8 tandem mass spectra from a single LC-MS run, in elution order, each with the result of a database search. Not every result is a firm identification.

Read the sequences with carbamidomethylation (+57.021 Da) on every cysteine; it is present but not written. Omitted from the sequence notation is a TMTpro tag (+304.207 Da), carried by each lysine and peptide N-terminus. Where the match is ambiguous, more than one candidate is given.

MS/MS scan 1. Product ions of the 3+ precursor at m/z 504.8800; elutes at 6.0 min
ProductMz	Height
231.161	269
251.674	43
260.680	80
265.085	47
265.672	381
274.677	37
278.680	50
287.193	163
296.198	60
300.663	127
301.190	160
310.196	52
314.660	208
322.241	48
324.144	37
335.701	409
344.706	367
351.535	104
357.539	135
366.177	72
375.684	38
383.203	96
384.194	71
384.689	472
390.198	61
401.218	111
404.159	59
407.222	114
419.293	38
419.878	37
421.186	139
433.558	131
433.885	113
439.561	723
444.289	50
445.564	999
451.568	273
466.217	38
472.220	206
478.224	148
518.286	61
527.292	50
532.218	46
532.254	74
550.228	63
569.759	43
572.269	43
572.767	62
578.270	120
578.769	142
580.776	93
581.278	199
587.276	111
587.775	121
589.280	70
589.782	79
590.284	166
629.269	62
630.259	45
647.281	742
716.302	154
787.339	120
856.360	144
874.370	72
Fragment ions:
231.16  b1^2+
265.09  y2
265.67  b2-98^2+
301.19  b3-98^2+
314.66  b2^2+
324.14  y5^2+
383.20  internal-PER
384.69  b4-98^2+
404.16  y3-17
421.19  y3
472.22  precursor-98^3+
532.22  y4-18
550.23  y4
629.27  y5-18
630.26  y5-17
647.28  y5
716.30  y6-98
787.34  y7-98
Assignment: RS(ph)AS(ph)PERMD
Match confidence: 99%
Formula: C48[13C]7H96N16[15N]2O25P2S | Calculated monoisotopic mass: 1511.6166 Da

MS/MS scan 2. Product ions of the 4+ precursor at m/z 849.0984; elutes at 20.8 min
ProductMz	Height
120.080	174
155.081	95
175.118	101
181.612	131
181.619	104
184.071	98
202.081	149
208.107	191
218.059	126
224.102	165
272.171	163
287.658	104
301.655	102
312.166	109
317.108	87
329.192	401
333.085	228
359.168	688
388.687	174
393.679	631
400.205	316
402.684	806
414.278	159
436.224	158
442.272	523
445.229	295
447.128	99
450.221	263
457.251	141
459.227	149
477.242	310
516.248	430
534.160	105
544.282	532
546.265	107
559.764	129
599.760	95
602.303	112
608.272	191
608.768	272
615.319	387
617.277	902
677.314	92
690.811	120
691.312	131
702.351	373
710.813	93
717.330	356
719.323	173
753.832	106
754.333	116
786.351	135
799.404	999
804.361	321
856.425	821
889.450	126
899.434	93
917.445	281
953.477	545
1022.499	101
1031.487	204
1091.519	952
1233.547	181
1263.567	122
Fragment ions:
120.08  immonium F
155.08  internal-PG
175.12  y1
184.07  internal-NS-18
202.08  internal-NS
218.06  internal-GC
272.17  y2
301.66  b2^2+
312.17  y3-17
317.11  internal-NSD
329.19  y3
333.09  internal-CGD
359.17  b3^2+
393.68  b4-18^2+
400.21  y8^2+
402.68  b4^2+
414.28  a1
442.27  b1
450.22  b5-18^2+
457.25  y4
459.23  b5^2+
477.24  y10^2+
516.25  b6^2+
544.28  y5
559.76  b7^2+
602.30  b2
608.27  b8-18^2+
608.77  b8-17^2+
615.32  y6
617.28  b8^2+
690.81  b9^2+
691.31  b9^2+ M+1
702.35  y7
710.81  b10-17^2+
717.33  b3
719.32  b10^2+
753.83  b11-18^2+
754.33  b11-18^2+ M+1
786.35  b4-18
799.40  y8
804.36  b4
856.43  y9
889.45  a5
899.43  b5-18
917.45  b5
953.48  y10
1022.50  y11-98
1031.49  b6
1233.55  b8
Assignment: HCDSINSDFGSESGGCGDSS(ph)PGPSASQGPR
Match confidence: 65%
Not ruled out: HCDSINSDFGS(ph)ESGGCGDSSPGPSASQGPR - 20%; HCDSINSDFGSES(ph)GGCGDSSPGPSASQGPR - 5%; HCDSINSDFGSESGGCGDS(ph)SPGPSASQGPR - 5%
The site of the modification is ambiguous.

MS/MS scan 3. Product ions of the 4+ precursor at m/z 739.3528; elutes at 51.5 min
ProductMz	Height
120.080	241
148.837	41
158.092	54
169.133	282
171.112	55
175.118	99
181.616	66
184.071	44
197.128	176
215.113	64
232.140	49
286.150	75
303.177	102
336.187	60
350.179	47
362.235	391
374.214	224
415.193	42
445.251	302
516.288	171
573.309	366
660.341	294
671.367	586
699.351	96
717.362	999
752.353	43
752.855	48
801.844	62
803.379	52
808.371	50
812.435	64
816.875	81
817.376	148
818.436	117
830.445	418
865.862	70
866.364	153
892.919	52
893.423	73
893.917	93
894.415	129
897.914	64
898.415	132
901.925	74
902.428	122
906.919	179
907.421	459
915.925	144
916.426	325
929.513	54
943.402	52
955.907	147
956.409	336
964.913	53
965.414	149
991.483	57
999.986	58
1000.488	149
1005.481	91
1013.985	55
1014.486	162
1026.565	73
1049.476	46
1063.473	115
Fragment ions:
120.08  immonium F
158.09  y1-17
169.13  internal-PV-28
171.11  internal-LG
175.12  y1
197.13  internal-PV
215.11  y2-17
232.14  y2
286.15  y3-17
303.18  y3
350.18  y9-18^2+
362.24  b1
374.21  y4
415.19  internal-EER
445.25  y5
516.29  y6
573.31  y7
660.34  y8
671.37  b4
699.35  y9-18
717.36  y9
752.35  b11-98^2+
752.86  b11-98^2+ M+1
812.44  y10-18
816.88  b12-98^2+
817.38  b12-98^2+ M+1
818.44  b5
830.45  y10
865.86  b12^2+
915.93  b14-98^2+
929.51  y11
955.91  b14-18^2+
956.41  b14-17^2+
964.91  b14^2+
1013.99  b16-98^2+
1026.57  y12
Assignment: GPPDFS(ph)SDEEREPTPVLGSGAAAAGR
Match confidence: 60%
Not ruled out: GPPDFSS(ph)DEEREPTPVLGSGAAAAGR - 40%
The site of the modification is ambiguous.

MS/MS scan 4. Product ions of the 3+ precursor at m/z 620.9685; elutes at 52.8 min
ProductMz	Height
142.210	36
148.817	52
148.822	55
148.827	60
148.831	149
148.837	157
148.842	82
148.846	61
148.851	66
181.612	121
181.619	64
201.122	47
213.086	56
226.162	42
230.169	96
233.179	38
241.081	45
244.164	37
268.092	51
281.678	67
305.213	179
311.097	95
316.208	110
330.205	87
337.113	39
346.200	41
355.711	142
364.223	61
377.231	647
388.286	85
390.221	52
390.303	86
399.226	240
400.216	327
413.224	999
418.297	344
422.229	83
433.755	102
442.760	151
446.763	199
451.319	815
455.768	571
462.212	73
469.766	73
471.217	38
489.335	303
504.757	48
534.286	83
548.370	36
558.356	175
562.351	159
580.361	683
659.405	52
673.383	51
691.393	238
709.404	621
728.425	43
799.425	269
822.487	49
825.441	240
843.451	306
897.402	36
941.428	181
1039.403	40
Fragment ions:
226.16  y1^2+
281.68  y2-18^2+
305.21  whole tag
346.20  y3-18^2+
390.30  a1
418.30  b1
451.32  y1
489.34  b2
558.36  b3-98
562.35  y2-18
580.36  y2
659.41  b4-98
691.39  y3-18
709.40  y3
822.49  y4
941.43  b6-98
1039.40  b6
Assignment: LAS(ph)TS(ph)DIEEK
Match confidence: 90%
Not ruled out: LAST(ph)S(ph)DIEEK - 10%
The site of the modification is ambiguous.
Formula: C61[13C]14H129N13[15N]4O32P2 | Calculated monoisotopic mass: 1859.8816 Da

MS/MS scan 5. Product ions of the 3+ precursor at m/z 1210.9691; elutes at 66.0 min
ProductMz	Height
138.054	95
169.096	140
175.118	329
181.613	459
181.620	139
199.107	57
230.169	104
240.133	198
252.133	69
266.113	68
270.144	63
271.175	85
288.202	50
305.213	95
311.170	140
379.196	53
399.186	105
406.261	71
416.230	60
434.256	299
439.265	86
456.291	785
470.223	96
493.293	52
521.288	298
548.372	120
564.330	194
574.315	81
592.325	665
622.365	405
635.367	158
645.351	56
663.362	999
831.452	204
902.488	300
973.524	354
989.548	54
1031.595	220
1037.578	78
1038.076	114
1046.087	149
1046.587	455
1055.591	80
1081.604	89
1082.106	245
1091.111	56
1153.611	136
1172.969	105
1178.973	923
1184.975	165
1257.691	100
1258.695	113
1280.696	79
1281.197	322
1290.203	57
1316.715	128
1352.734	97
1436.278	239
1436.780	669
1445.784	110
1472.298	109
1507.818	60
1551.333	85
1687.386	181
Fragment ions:
169.10  internal-AP
175.12  y1
199.11  internal-PT
240.13  internal-AAP
252.13  internal-APT-18
270.14  internal-APT
271.18  y2-17
288.20  y2
305.21  whole tag
311.17  internal-AAPA
379.20  internal-PPPS
399.19  internal-PTAE
406.26  a1
434.26  b1
439.27  y4-17
456.29  y4
470.22  internal-PTAEA
493.29  a2
521.29  b2
564.33  a3
574.32  b3-18
592.33  b3
622.37  y6-98
635.37  a4
645.35  b4-18
663.36  b4
831.45  b6
902.49  b7
973.52  b8
1031.60  y10-98
1046.09  y20-98^2+
1081.60  y21-98^2+
1153.61  b10-18
1257.69  y12-98
1258.70  y12-98 M+1
1280.70  y25-98^2+
Assignment: ESAAPAAAPTAEAPPPSVVTRPEPQALPS(ph)PAIR
Match confidence: 90%
Formula: C151[13C]7H258N41[15N]2O52P | Calculated monoisotopic mass: 3629.8779 Da

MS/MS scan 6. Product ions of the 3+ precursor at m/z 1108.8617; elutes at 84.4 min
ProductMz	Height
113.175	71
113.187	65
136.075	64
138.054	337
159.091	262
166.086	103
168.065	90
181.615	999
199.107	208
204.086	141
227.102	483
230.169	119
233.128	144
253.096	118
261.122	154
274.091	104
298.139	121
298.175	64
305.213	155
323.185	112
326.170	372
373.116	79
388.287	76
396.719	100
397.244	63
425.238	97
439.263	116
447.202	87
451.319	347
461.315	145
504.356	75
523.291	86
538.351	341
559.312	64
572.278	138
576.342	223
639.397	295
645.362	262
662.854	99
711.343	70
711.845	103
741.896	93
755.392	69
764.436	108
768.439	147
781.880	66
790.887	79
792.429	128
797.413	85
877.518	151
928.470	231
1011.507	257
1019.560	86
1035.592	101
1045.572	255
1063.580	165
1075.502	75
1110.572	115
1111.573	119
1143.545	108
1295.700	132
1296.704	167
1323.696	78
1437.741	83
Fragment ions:
136.08  immonium Y
159.09  immonium W
298.14  internal-APE
305.21  whole tag
323.19  b3-98^2+
326.17  internal-PEV
396.72  b4-98^2+
425.24  internal-PEVV
447.20  internal-PYW
451.32  y1
461.32  b1
538.35  y2
559.31  b2-17
572.28  b7-18^2+
576.34  b2
639.40  y3
645.36  b3-98
711.34  b9^2+
711.85  b9^2+ M+1
755.39  b10-98^2+
768.44  y4
792.43  b4-98
928.47  y5
1011.51  y6-64
1063.58  b7-98
1075.50  y6
1110.57  y7-64
1111.57  y7-64 M+1
1143.55  b7-18
1323.70  b9-98
Assignment: RDS(ph)FIGTPYWM(ox)APEVVM(ox)CETSK
Match confidence: 98%
Formula: C131[13C]14H225N30[15N]4O46PS3 | Calculated monoisotopic mass: 3323.5563 Da

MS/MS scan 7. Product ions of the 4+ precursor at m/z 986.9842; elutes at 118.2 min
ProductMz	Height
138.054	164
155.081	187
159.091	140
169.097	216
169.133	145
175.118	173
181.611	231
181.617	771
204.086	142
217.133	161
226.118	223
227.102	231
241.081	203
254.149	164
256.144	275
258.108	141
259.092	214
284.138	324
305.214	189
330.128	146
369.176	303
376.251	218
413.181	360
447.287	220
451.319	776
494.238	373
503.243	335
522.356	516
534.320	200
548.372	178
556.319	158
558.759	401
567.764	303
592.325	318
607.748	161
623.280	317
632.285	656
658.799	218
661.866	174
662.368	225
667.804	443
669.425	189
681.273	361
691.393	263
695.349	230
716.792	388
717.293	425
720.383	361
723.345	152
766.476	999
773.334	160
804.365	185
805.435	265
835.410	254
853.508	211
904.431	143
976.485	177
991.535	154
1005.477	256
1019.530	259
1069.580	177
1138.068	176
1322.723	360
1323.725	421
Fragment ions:
159.09  immonium W
254.15  internal-GPV
305.21  whole tag
330.13  internal-EEA
369.18  internal-PGVD
376.25  b1
413.18  internal-PWE
447.29  b2
451.32  y1
522.36  y2
534.32  b3
661.87  y10^2+
662.37  y10^2+ M+1
669.43  y3
720.38  b5
766.48  y4
835.41  b6
853.51  y5
904.43  b7-98
1005.48  b8-98
1069.58  y7
1322.72  y10
1323.73  y10 M+1
Assignment: AASGEDS(ph)TEEALAAAAAPWEGGPVPGVDTSPFAK
Match confidence: 80%
Not ruled out: AASGEDST(ph)EEALAAAAAPWEGGPVPGVDTSPFAK - 10%
The site of the modification is ambiguous.

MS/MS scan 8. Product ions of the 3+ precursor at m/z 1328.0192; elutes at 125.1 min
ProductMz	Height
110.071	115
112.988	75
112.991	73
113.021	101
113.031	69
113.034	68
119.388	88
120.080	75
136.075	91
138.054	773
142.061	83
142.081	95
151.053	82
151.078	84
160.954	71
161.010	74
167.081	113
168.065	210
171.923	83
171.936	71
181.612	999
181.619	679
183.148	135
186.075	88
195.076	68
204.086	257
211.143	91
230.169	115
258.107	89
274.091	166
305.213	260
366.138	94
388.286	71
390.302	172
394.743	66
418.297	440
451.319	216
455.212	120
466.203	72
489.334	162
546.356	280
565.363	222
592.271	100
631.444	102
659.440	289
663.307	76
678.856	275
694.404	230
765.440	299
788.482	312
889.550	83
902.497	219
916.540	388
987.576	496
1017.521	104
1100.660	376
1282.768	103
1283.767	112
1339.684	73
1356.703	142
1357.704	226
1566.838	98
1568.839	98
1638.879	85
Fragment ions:
110.07  immonium H
120.08  immonium F
136.08  immonium Y
183.15  internal-PI-28
211.14  internal-PI
258.11  internal-EQ
305.21  whole tag
390.30  a1
418.30  b1
451.32  y1
455.21  internal-PLED
489.33  b2
546.36  b3
565.36  y2
592.27  internal-PLEDH
631.44  a4
659.44  b4
663.31  internal-PLEDHA
678.86  y9^2+
694.40  y3
765.44  y4
788.48  b5
902.50  y5
916.54  b6
987.58  b7
1017.52  y6
1100.66  b8
1282.77  b10-98
1283.77  b10-98 M+1
1339.68  y9-17
1356.70  y9
1357.70  y9 M+1
1566.84  y11
Assignment: LAGLEQAILS(ph)PGQNSGNYFAPIPLEDHAENK
Match confidence: 80%
Not ruled out: LAGLEQAILSPGQNS(ph)GNYFAPIPLEDHAENK - 10%; LAGLEQAILSPGQNSGNY(ph)FAPIPLEDHAENK - 5%
The site of the modification is ambiguous.

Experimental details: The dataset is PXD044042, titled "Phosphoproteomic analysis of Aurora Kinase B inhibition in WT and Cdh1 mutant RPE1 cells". Derived from Homo sapiens. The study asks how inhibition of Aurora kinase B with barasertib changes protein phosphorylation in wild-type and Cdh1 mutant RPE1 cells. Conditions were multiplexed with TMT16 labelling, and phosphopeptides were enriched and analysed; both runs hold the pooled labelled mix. Conditions of this sample: strain: RPE1; material: cells; tmt mix: wild type and Cdh1 mutant, barasertib and untreated. The digest was prepared with trypsin. Mass spectrometer: Orbitrap Eclipse. Fragmentation method: HCD.